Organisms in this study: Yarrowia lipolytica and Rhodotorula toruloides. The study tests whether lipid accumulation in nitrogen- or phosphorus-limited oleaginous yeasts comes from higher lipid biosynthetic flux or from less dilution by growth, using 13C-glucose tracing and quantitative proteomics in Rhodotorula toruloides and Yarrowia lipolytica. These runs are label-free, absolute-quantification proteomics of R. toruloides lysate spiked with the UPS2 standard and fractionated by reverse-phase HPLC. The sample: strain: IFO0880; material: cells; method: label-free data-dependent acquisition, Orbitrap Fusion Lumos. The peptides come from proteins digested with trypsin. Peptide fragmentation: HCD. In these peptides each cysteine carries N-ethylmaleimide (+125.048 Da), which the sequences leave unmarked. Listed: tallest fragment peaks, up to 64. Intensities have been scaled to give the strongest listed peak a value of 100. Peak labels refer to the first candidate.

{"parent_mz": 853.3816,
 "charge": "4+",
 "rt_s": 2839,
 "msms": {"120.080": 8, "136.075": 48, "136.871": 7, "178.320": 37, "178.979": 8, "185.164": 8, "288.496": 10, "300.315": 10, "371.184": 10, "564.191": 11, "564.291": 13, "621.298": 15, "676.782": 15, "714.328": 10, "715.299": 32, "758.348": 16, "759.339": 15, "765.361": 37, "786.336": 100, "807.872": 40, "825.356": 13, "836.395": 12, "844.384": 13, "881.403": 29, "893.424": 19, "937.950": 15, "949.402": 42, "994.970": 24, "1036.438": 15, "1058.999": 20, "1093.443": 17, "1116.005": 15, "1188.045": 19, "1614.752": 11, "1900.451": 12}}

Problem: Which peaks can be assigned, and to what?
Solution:
- y5, 564.291
- y6 +G, 621.298
- y8 +GS, 765.361
- y9 +A, 836.395
- y10 +G, 893.424
- y16(2+), 759.339
- y17 +P, 1614.752
- y17(2+), 807.872
- y18(2+) +F, 881.403
- y19(2+) +L, 937.950
- y20(2+) +N, 994.970
- y22(2+) +GA, 1058.999
- y23(2+) +N, 1116.005
- y25(2+) +GS, 1188.045
- b7, 715.299
- b8 +A, 786.336
- b9 +Y, 949.402
- b10 +S, 1036.438
- b11 +G, 1093.443
- b17(2+), 825.356
- imm. F, 120.080
- imm. Y, 136.075

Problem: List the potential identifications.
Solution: REDEGGAAYSGSNGANLFPHSQSANGAGSGGFGQR, 99%

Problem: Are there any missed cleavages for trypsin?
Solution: 1 missed: after R1.

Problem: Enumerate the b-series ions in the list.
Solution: b7, b8, b9, b10, b11 and b17.

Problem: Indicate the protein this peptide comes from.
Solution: Eukaryotic translation initiation factor 2A (RHTO0S_14e00848g, A0A061BH62, Rhodotorula toruloides), residues 462 to 496 (shared; other genes: 1).

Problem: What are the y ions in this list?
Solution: y5, y6, y8, y9, y10, y16, y17, y18, y19, y20, y22, y23 and y25.